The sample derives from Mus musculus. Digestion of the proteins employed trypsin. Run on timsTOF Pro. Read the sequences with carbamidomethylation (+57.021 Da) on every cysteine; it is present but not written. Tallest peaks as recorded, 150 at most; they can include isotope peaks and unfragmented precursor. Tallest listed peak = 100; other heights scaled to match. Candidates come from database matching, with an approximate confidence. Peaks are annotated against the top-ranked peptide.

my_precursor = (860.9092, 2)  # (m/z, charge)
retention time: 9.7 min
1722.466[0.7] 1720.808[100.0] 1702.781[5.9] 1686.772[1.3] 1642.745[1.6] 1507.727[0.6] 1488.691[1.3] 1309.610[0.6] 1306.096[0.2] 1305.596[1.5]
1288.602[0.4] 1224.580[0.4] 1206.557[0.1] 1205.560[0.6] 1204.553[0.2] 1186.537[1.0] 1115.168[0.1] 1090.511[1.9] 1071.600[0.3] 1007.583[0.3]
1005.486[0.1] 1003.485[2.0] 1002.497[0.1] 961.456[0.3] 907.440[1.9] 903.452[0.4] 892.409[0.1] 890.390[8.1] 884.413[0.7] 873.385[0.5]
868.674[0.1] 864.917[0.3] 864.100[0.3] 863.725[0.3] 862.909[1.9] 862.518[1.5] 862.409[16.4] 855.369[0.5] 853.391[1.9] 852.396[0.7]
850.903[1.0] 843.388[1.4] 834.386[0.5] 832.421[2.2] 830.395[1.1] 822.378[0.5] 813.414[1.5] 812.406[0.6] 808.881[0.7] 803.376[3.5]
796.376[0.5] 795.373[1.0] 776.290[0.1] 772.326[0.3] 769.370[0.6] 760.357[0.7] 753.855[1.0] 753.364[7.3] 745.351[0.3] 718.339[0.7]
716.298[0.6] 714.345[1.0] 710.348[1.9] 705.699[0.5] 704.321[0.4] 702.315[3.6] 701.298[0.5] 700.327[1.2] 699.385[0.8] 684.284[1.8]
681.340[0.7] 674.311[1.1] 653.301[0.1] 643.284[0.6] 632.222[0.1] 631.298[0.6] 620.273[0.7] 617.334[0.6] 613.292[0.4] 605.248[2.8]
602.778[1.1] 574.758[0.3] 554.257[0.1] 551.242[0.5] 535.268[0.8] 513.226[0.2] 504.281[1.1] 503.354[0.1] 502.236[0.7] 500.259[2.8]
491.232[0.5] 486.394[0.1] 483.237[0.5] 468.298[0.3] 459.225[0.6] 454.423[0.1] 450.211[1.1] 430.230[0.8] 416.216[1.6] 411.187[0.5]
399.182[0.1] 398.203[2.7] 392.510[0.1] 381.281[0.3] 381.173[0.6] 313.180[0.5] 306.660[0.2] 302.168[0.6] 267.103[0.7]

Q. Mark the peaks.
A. y(4) 500.26; y(6) +SD 702.32; y(7) +T 803.38; y(8) +S 890.39; y(9) +L 1003.49; y(9)^2 502.24; y(10) +S 1090.51; y(11) +N 1204.55; y(11)^2 602.78; y(12) +T 1305.60; y(12)^2 653.30; y(14)^2 +SL 753.36; b(4) 416.22; b(6) +TN 631.30; b(7) +S 718.34; y(4)-17 483.24; y(8)-17 873.39; y(11)-18 1186.54; y(12)-17 1288.60; y(14)-17 1488.69; y(15)-17^2 808.88; b(4)-18 398.20; b(4)-17 399.18; b(6)-18 613.29; b(7)-18 700.33; b(7)-17 701.30; b(8)-18 813.41; precursor-17^2 852.40; precursor 1720.81; internal QSLT 430.23

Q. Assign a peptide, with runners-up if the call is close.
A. SQSLTNSLSTSDTSHR
Probability correct: 0.99